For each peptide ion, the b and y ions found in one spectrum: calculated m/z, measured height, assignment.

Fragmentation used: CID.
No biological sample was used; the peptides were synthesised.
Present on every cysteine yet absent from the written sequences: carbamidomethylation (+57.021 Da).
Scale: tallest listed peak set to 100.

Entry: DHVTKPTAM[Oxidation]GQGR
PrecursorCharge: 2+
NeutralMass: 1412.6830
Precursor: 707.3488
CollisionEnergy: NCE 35
peakList:
  833.39: 100  # y8
  649.84: 88  # y12²⁺
  1062.54: 46  # y10
  352.16: 37  # b3
  581.30: 34  # b5
  253.09: 26  # b2
  453.21: 18  # b4
  961.49: 16  # y9
  1161.60: 8  # y11
  417.22: 4  # y4
  564.26: 4  # y5
  635.29: 3  # y6
  736.34: 3  # y7
  678.36: 1  # b6
  850.44: 1  # b8

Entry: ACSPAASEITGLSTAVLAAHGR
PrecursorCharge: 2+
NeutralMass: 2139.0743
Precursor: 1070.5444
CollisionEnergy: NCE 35
peakList:
  1253.70: 100  # y13
  982.54: 96  # y10
  1152.65: 75  # y12
  911.49: 51  # y19²⁺
  1366.78: 47  # y14
  1582.85: 45  # y16
  624.36: 34  # y6
  955.01: 34  # y20²⁺
  1495.82: 31  # y15
  895.51: 26  # y9
  723.43: 25  # y7
  1095.63: 23  # y11
  794.46: 20  # y8
  511.27: 19  # y5
  1653.89: 16  # y17
  440.24: 14  # y4
  1158.55: 14  # b12
  887.39: 13  # b9
  1045.46: 13  # b11
  1516.73: 12  # b16
  1821.98: 12  # y19
  1908.95: 11  # b20
  369.20: 9  # y3
  1035.03: 9  # y21²⁺
  1700.85: 9  # b18
  988.44: 8  # b10
  1629.82: 8  # b17
  774.31: 7  # b8
  983.49: 7  # b21²⁺
  1245.58: 7  # b13
  1771.89: 7  # b19
  558.23: 5  # b6
  627.35: 5  # y13²⁺
  1417.66: 5  # b15
  487.20: 4  # b5
  1965.97: 4  # b21
  645.27: 3  # b7
  791.93: 3  # y16²⁺
  827.45: 3  # y17²⁺
  683.89: 2  # y14²⁺
  1346.63: 2  # b14
  1724.93: 2  # y18

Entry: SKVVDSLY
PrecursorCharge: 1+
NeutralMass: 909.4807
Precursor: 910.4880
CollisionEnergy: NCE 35
peakList:
  729.41: 100  # b7
  529.30: 28  # b5
  616.33: 11  # b6
  414.27: 10  # b4
  596.29: 5  # y5
  315.20: 3  # b3
  497.22: 3  # y4
  695.36: 2  # y6

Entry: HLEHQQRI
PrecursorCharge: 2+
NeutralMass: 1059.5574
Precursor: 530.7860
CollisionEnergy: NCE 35
peakList:
  810.42: 100  # y6
  251.15: 57  # b2
  681.38: 51  # y5
  462.26: 42  # y7²⁺
  465.24: 30  # b7²⁺
  544.32: 19  # y4
  923.51: 14  # y7
  341.19: 12  # y5²⁺
  416.26: 10  # y3
  380.19: 8  # b3
  645.31: 7  # b5
  517.25: 6  # b4
  288.20: 4  # y2
  405.71: 3  # y6²⁺
  773.37: 3  # b6

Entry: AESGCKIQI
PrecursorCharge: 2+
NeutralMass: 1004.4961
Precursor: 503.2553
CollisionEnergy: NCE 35
peakList:
  437.71: 100  # b8²⁺
  805.42: 48  # y7
  746.35: 36  # b7
  874.41: 27  # b8
  260.16: 21  # y2
  201.09: 20  # b2
  467.74: 16  # y8²⁺
  373.24: 15  # y3
  403.22: 13  # y7²⁺
  373.68: 11  # b7²⁺
  288.12: 9  # b3
  718.39: 8  # y6
  633.27: 6  # b6
  661.37: 6  # y5
  359.70: 4  # y6²⁺
  317.14: 3  # b6²⁺
  345.14: 3  # b4

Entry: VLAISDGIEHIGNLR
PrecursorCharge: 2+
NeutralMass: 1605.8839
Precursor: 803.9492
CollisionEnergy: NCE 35
peakList:
  1008.56: 100  # y9
  1210.62: 82  # y11
  697.87: 70  # y13²⁺
  838.45: 64  # y7
  709.41: 53  # y6
  459.27: 47  # y4
  1148.63: 38  # b11
  662.35: 36  # y12²⁺
  1123.59: 33  # y10
  572.35: 27  # y5
  605.81: 26  # y11²⁺
  1035.55: 23  # b10
  284.20: 17  # b3
  754.41: 17  # y14²⁺
  504.78: 14  # y9²⁺
  951.54: 11  # y8
  1394.74: 11  # y13
  599.34: 10  # b6
  1323.70: 10  # y12
  656.36: 9  # b7
  1432.78: 9  # b14
  397.28: 7  # b4
  769.45: 7  # b8
  898.49: 6  # b9
  402.25: 5  # y3
  1205.65: 5  # b12
  1319.70: 5  # b13
  562.30: 4  # y10²⁺
  288.20: 3  # y2
  484.31: 2  # b5

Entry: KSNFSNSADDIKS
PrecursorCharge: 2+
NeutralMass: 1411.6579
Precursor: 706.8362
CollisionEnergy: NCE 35
peakList:
  1179.53: 100  # b11
  1066.44: 85  # b10
  654.31: 45  # b12²⁺
  678.32: 32  # b6
  951.42: 24  # b9
  347.23: 23  # y3
  1284.57: 17  # y12
  462.26: 14  # y4
  936.43: 10  # y9
  234.14: 8  # y2
  642.79: 7  # y12²⁺
  590.27: 5  # b11²⁺
  735.35: 5  # y7
  836.39: 5  # b8
  849.39: 5  # y8
  1197.54: 5  # y11
  477.25: 4  # b4
  577.28: 4  # y5
  533.73: 3  # b10²⁺
  648.32: 3  # y6
  765.35: 3  # b7
  1083.50: 3  # y10
  216.13: 2  # b2
  468.72: 2  # y9²⁺
  542.25: 2  # y10²⁺
  564.28: 2  # b5
  599.27: 2  # y11²⁺
  330.18: 1  # b3
  339.66: 1  # b6²⁺

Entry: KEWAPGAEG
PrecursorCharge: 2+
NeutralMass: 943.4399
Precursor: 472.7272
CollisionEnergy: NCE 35
peakList:
  435.21: 100  # b8²⁺
  515.26: 95  # b4
  430.19: 89  # y5
  740.37: 36  # b7
  444.22: 24  # b3
  501.23: 21  # y6
  370.69: 16  # b7²⁺
  205.08: 9  # y2
  669.34: 4  # b6
  258.14: 3  # b2
  612.31: 3  # b5
  687.31: 3  # y7
  333.14: 2  # y4
  869.42: 2  # b8

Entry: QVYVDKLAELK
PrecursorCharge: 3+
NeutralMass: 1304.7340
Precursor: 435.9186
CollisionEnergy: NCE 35
peakList:
  408.74: 100  # y7²⁺
  539.81: 100  # y9²⁺
  260.20: 89  # y2
  458.28: 67  # y8²⁺
  423.74: 44  # b7²⁺
  460.28: 33  # y4
  523.78: 33  # b9²⁺
  351.23: 22  # y6²⁺